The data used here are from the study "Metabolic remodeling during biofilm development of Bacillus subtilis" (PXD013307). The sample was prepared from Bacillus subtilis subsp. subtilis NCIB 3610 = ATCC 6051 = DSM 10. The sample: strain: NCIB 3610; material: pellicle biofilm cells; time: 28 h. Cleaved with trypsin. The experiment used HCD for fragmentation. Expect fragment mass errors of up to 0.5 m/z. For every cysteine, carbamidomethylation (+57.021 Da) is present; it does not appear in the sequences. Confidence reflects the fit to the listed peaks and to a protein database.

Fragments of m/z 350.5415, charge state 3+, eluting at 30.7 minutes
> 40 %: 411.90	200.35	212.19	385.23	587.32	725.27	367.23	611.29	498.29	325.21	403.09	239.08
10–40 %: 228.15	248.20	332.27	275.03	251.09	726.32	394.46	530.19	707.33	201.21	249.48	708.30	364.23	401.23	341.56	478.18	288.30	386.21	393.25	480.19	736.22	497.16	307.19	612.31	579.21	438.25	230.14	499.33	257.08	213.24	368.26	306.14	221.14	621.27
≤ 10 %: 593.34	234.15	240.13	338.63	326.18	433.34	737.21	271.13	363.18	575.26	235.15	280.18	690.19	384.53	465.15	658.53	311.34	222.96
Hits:
1. NIPNLIHTK (confidence 99%)
Calculated mass: 1048.6029 Da | Backbone bonds with an ion: 6 of 8 | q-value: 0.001 | Neutral mass: 1048.603 Da | Residues the ladder does not order: N1-I2, T8-K9
Peak annotations: 411.90 -> y7(2+), 385.23 -> y3, 611.29 -> y5, 498.29 -> y4, 325.21 -> b3, 228.15 -> b2, 248.20 -> y2, 275.03 -> y7(3+), 386.21 -> y3 13C, 307.19 -> b3-H2O, 612.31 -> y5 13C, 230.14 -> y2-H2O, 499.33 -> y4 13C, 306.14 -> y5(2+), 363.18 -> y6(2+)